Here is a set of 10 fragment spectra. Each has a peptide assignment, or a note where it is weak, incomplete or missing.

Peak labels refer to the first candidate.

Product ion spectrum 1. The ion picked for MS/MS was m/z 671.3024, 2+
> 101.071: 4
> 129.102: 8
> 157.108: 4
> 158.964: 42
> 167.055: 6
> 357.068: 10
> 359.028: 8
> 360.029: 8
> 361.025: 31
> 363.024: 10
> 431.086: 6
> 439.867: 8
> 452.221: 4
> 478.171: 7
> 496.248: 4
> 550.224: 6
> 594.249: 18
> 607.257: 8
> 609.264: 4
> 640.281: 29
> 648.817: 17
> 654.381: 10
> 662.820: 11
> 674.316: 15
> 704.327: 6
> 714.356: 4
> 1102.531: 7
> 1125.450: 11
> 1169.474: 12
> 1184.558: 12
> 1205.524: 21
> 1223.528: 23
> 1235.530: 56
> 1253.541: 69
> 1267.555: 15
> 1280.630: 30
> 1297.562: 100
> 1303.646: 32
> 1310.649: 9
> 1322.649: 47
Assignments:
607.257 → y9^2
157.108 → y1-18
Rank 1: KLDMEYEEER [0.55]

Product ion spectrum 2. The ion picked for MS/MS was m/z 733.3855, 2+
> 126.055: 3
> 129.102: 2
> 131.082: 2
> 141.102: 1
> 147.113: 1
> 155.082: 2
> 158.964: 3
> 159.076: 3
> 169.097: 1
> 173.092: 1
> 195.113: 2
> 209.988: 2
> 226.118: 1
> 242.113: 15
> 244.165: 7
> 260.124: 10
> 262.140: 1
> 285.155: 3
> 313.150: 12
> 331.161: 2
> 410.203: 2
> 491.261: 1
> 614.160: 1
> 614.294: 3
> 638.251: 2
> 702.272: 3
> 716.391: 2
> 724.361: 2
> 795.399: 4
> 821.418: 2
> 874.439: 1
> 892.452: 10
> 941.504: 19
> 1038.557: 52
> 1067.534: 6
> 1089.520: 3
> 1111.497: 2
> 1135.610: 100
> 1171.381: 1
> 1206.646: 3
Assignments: no assignments
Rank 1: unassigned

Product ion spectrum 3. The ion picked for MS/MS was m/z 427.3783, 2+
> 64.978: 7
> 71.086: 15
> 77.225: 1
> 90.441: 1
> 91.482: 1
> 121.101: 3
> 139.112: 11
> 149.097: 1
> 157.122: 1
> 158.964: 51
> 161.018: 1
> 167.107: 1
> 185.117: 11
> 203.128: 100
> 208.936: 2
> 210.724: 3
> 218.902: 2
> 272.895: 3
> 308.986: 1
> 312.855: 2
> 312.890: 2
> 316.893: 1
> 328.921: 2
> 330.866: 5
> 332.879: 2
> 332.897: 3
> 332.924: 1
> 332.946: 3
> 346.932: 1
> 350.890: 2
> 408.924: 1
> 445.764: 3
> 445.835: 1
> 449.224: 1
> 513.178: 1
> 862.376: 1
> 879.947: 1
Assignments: no assignments
Rank 1: no reliable match

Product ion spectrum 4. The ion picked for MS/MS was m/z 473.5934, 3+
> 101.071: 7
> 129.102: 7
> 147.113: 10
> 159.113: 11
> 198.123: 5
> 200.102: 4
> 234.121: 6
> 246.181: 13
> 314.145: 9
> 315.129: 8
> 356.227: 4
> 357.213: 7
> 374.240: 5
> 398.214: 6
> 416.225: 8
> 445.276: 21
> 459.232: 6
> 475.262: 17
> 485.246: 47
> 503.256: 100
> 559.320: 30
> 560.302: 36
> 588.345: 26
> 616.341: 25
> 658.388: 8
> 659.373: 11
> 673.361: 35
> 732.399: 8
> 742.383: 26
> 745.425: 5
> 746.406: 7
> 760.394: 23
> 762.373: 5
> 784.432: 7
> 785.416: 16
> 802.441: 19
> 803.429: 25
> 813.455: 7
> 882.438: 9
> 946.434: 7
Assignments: no assignments
Rank 1: no confident match

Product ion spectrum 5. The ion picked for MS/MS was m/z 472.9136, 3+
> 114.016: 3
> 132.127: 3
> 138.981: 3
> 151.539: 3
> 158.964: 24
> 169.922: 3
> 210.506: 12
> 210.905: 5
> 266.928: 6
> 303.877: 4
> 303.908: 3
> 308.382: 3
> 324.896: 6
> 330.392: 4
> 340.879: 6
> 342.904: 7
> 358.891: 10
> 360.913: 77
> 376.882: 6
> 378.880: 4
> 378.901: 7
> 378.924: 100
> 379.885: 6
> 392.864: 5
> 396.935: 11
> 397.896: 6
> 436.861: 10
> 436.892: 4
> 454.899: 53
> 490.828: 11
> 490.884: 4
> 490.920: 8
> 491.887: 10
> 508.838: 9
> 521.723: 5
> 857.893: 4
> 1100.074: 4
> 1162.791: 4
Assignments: no assignments
Rank 1: no confident match

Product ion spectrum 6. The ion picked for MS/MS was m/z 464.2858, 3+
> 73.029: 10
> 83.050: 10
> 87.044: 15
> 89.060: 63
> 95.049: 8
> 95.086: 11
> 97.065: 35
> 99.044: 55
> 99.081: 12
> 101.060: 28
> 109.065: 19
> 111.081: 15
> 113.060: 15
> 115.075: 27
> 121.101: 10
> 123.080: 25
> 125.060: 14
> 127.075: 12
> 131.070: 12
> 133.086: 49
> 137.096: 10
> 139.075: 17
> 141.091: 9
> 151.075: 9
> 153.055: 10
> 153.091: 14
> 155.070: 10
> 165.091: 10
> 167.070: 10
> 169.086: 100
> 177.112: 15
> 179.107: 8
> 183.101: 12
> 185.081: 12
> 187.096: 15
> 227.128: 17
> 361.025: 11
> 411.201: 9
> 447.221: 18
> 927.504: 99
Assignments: no assignments
Rank 1: unknown

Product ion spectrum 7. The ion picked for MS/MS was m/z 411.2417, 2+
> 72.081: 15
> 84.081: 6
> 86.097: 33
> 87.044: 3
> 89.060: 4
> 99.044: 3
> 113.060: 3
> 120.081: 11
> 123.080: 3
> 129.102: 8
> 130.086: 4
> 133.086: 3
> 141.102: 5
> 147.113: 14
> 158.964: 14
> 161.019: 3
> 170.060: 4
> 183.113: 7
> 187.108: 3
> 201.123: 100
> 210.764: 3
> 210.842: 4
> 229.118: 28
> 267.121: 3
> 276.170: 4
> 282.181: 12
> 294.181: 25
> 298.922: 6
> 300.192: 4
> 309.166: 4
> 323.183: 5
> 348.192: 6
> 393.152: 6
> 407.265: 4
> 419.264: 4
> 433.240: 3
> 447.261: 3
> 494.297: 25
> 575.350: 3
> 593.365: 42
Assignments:
201.123 → a2
593.365 → y5
86.097 → imm L/I
229.118 → b2
294.181 → y2
494.297 → y4
72.081 → imm V
147.113 → y1
120.081 → imm F
129.102 → y1-18
84.081 → imm K-17
348.192 → SLF internal
130.086 → y1-17
407.265 → y3
276.170 → y2-18
300.192 → a3
187.108 → VS internal
575.350 → y5-18
447.261 → VSLF internal
Rank 1: DLVSLFK [0.95]
Chemical formula: C39H64N8O11
Precursor error: -0.7 ppm
Intensity explained: 77%
Taxon: Nitrososphaera viennensis
Residues whose order the peaks leave open: D1-L2

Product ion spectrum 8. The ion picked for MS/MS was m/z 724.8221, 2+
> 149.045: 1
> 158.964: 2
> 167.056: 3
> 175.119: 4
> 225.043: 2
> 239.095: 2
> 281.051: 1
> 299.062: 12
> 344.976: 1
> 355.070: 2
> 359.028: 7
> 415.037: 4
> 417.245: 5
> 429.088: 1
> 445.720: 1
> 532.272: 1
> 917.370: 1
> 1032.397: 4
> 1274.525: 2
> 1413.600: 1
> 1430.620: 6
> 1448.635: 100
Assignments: no assignments
Rank 1: none found

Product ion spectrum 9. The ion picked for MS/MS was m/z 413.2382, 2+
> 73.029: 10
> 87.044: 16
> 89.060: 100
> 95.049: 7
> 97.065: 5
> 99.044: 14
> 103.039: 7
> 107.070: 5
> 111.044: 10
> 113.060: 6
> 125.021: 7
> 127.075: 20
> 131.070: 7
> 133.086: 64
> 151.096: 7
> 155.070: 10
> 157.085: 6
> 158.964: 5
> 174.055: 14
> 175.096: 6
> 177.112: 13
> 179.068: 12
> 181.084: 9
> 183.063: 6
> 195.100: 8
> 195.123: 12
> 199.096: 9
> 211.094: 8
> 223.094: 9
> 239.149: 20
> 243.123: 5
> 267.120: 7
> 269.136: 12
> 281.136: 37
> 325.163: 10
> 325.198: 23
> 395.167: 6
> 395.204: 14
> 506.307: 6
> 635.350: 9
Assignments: no assignments
Rank 1: not identified

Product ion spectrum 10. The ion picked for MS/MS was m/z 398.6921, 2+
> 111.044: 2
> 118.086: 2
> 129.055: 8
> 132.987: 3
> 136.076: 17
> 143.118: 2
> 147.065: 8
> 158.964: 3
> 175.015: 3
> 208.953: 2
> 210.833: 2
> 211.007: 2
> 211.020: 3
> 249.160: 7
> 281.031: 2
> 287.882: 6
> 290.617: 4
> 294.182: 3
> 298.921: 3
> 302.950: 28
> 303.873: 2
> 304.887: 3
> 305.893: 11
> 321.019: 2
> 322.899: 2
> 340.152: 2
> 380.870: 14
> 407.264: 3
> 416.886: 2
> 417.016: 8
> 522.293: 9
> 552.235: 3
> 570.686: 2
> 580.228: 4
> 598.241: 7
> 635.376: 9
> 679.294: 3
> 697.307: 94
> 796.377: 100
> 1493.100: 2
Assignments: no assignments
Rank 1: no reliable match

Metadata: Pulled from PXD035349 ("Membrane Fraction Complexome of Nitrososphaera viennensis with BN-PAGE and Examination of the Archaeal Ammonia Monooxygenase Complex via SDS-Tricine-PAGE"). Source organism: Nitrososphaera viennensis EN76. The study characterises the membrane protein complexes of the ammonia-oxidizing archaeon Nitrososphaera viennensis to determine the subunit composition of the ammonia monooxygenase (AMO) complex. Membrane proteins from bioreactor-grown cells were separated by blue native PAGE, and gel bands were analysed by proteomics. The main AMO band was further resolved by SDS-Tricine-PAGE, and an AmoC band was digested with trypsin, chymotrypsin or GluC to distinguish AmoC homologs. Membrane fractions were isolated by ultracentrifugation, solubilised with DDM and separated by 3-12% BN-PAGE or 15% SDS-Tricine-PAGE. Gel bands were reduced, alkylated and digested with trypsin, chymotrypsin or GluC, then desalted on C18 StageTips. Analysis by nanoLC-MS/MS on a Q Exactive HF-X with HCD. For digestion, trypsin was used. Fragment peaks have been charge-reduced to 1+ wherever their charge could be determined.